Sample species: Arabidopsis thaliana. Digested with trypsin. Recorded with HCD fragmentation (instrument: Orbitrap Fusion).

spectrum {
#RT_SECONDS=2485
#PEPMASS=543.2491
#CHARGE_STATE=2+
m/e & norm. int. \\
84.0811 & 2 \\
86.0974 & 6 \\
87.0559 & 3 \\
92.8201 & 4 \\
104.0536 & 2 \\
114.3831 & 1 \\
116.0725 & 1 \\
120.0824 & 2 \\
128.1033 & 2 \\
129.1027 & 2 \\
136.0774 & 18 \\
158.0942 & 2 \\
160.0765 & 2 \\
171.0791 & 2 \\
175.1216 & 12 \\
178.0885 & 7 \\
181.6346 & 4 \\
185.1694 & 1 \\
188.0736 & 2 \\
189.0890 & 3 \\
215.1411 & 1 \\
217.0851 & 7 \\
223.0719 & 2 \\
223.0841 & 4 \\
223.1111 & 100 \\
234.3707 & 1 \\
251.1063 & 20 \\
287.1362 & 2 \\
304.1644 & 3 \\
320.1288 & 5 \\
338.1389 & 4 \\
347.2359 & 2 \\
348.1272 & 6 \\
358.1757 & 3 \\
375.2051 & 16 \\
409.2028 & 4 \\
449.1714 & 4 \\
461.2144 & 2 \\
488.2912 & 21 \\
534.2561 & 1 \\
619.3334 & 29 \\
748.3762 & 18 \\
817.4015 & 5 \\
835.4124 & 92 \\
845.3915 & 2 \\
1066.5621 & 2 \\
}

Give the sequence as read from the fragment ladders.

Since the precursor at m/z 543.2491 has charge 2+, its neutral mass is 1084.484 Da.

y ions, from the C-terminus, starting at water plus a proton (19.018):
y1 175.1216: +156.1038 = R
y2 304.1644: +129.0428 = E
y3 375.2051: +71.0407 = A
y4 488.2912: +113.0861 = L/I
y5 619.3334: +131.0422 = M
y6 748.3762: +129.0428 = E
y7 835.4124: +87.0362 = S
The whole peptide (MH+) lies 250.08 above the last y ion, matching a gap that fits C + F, or S + Y (order open)

b ladder (N-terminus first), start = proton (1.007):
b2 251.1063: +250.0990 = a gap that fits S + Y (order open)
b3 338.1389: +87.0326 = S

Partial sequence: [250.0990]SEMLAER. I and L are not distinguished.

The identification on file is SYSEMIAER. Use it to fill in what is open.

SY weighs 250.095, for the gap of 250.0990.
Its calculated mass is 1084.486 Da, and the precursor gives 1084.484.

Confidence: 99%
Ions assigned:
- 86.0974: imm. L/I
- 104.0536: imm. M
- 136.0774: imm. Y
- 158.0942: y1-NH3
- 175.1216: y1
- 189.0890: SE-CO internal
- 217.0851: SE internal
- 223.1111: a2
- 251.1063: b2
- 287.1362: y2-NH3
- 304.1644: y2
- 320.1288: b3-H2O
- 338.1389: b3
- 348.1272: SEM internal
- 358.1757: y3-NH3
- 375.2051: y3
- 409.2028: y7-H2O^2
- 449.1714: b4-H2O
- 461.2144: SEMI internal
- 488.2912: y4
- 534.2561: precursor-H2O^2
- 619.3334: y5
- 748.3762: y6
- 817.4015: y7-H2O
- 835.4124: y7